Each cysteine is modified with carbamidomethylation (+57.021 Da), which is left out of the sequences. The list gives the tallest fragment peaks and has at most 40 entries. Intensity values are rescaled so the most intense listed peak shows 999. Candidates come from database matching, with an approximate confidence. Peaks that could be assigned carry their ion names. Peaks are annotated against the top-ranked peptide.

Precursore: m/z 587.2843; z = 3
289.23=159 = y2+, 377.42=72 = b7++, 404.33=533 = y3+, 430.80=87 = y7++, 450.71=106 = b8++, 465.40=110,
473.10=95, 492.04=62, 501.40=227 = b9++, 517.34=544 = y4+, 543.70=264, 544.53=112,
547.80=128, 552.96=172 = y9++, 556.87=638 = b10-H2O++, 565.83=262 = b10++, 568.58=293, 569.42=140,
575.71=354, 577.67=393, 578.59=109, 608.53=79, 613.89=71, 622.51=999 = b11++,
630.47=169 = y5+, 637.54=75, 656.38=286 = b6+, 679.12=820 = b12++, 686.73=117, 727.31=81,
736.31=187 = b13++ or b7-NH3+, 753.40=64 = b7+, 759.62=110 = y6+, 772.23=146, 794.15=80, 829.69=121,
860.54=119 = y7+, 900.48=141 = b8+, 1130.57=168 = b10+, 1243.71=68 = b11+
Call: HGFAQDPFTELLDNR
Reliability: firm
Other contenders: -
Theoretical neutral mass: 1758.8325 Da | Precursor error: -0.8 ppm | Explained intensity: 68% | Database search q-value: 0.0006 | Precursor neutral mass: 1758.831 Da | Residues the ladder does not order: H1-D6, N14-R15

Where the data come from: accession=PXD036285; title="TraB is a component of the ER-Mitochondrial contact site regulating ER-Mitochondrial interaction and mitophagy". Sample organism: Arabidopsis thaliana. The sample: material: cell suspension culture; strain: PSB-D. Enzyme: trypsin. Data acquired on LTQ Orbitrap Velos. The fragment scans are low resolution (about ±0.5 m/z).